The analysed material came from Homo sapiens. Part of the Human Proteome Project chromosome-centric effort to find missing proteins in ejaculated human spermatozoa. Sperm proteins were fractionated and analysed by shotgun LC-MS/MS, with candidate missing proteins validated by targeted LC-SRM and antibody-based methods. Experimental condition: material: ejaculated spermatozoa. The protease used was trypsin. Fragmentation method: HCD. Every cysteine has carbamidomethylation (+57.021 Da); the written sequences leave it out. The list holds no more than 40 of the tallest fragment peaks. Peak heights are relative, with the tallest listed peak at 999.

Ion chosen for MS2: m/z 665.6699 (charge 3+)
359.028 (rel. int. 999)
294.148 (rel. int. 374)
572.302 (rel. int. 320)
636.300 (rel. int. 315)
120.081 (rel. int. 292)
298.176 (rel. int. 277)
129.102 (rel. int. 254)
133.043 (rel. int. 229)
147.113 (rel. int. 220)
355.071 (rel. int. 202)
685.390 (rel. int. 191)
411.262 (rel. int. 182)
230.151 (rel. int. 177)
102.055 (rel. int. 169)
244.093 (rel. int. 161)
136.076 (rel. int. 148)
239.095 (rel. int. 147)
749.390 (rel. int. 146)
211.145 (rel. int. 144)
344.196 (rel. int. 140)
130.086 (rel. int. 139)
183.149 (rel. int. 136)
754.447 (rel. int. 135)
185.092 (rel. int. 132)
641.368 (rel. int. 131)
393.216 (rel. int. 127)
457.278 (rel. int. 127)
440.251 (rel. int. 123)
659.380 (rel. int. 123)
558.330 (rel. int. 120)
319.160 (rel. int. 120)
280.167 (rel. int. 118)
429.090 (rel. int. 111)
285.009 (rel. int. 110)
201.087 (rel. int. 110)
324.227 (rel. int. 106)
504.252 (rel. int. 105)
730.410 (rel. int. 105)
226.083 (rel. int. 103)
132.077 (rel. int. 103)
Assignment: SPLLFTLAENCIDQVM[+15.9949]K
Estimated confidence: almost certain, 99%
Mods: oxidation on M16; Chemical formula: C87H143N21O28S2; Intensity explained: 60%; Bonds covered: 10 of 16
Fragment matches:
  294.148 y2
  572.302 y5-CH4SO
  636.300 y5
  120.081 imm. F
  298.176 b3
  129.102 y1-H2O
  133.043 imm. C(cam)
  147.113 y1
  685.390 y6-CH4SO
  411.262 b4
  230.151 y2-CH4SO
  102.055 imm. E
  749.390 y6
  130.086 y1-NH3
  754.447 b7-H2O
  185.092 b2
  641.368 b6-H2O
  393.216 y3
  457.278 y4-CH4SO
  659.380 b6
  558.330 b5
  280.167 b3-H2O
  324.227 internal PLL
  504.252 y4-NH3